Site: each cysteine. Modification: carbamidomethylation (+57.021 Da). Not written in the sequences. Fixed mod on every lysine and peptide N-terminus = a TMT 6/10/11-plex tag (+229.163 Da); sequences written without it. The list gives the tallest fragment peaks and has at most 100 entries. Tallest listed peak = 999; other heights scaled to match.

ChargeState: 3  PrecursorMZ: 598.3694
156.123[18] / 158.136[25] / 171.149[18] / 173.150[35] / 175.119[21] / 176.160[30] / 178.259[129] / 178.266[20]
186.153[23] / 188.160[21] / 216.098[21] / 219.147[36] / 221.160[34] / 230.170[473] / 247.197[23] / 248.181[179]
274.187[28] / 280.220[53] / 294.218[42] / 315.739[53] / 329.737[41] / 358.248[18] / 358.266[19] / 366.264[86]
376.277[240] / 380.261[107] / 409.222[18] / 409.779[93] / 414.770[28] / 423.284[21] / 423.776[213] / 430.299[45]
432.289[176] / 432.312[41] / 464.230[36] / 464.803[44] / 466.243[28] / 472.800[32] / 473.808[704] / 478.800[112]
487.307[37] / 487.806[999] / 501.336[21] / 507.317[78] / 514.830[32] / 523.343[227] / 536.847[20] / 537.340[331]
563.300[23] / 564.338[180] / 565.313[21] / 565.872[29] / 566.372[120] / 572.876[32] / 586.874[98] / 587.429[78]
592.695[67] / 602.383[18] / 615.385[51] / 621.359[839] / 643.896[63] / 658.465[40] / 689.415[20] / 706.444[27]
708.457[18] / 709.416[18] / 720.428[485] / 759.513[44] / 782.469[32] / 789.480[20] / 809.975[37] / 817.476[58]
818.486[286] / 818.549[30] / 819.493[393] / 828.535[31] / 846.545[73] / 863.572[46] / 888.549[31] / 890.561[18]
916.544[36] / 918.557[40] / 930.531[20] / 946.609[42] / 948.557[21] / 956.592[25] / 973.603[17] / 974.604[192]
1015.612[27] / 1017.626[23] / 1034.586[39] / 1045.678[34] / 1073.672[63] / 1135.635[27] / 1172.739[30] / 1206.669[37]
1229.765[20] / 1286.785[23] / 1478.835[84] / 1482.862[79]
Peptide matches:
  KATSQVVGGMK [very high]
Modified residues: only the fixed ones; Mass error: +0.8 ppm; Intensity explained: 62%; Backbone bonds with an ion: 10 of 10; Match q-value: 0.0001
Peaks accounted for:
int. SQ 216.098
cleaved tag 230.170
b1++ 294.218
b2++ 329.737
y1-H2O 358.266
y1 376.277
b3++ 380.261
b4-H2O++ 414.770
b4++ 423.776
b5-H2O++ 478.800
b5++ 487.806
y2 507.317
b6++ 537.340
y3 564.338
b7++ 586.874
b1 587.429
prec-NH3+++ 592.695
b8++ 615.385
y4 621.359
b9++ 643.896
b2 658.465
b10++ 709.416
y5 720.428
b3 759.513
a4 818.549
y6 819.493
b4-H2O 828.535
b4 846.545
y7-NH3 930.531
a5 946.609
b5-H2O 956.592
b5 974.604
y8 1034.586
a6 1045.678
b6 1073.672
y9 1135.635
b7 1172.739
y10 1206.669
b8 1229.765
b9 1286.785

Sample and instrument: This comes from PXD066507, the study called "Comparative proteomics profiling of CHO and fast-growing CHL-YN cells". The sample is from Cricetulus griseus. Recorded for this sample: tmt channels: CHO-K1-IgG cells, CHL-YN-IgG cells, lung tissue (triplicates); fraction: 24. Protease used: trypsin. Run on Orbitrap Fusion Lumos, fragmented with HCD.